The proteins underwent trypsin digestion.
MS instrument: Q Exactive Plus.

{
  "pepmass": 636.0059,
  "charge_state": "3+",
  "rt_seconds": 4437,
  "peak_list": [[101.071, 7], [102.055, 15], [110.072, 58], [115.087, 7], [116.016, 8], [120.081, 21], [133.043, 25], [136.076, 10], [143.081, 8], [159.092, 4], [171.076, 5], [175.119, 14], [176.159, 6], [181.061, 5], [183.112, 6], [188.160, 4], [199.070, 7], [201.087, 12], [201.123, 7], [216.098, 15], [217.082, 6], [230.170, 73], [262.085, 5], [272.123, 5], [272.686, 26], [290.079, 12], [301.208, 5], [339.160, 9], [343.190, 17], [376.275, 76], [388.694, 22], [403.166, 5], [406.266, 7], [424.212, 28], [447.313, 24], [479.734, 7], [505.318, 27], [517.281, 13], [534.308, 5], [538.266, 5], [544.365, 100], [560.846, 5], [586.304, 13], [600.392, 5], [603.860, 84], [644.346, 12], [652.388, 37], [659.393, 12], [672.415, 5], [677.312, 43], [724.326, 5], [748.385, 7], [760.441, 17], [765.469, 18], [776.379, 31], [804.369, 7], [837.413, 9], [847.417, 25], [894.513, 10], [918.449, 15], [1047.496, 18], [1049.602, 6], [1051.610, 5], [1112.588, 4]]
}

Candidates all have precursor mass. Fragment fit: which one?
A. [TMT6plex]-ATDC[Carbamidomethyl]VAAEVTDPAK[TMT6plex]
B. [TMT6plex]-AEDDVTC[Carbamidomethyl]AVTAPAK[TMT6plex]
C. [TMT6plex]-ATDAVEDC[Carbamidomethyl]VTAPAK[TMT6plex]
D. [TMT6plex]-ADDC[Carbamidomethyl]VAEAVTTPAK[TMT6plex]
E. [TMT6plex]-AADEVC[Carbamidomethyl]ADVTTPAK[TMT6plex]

Selected: A, [TMT6plex]-ATDC[Carbamidomethyl]VAAEVTDPAK[TMT6plex].

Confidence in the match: confident
Ions assigned: y1 = 376.275, y2 = 447.313, y3 = 544.365, y3^2+ = 272.686, y4 = 659.393, y5 = 760.441, b1 = 301.208, b3 = 517.281, b4 = 677.312, b5 = 776.379, b6 = 847.417, b7 = 918.449, b8 = 1047.496, a5 = 748.385, internal-AAE = 272.123, imm. E = 102.055, imm. C(cam) = 133.043, whole tag = 230.170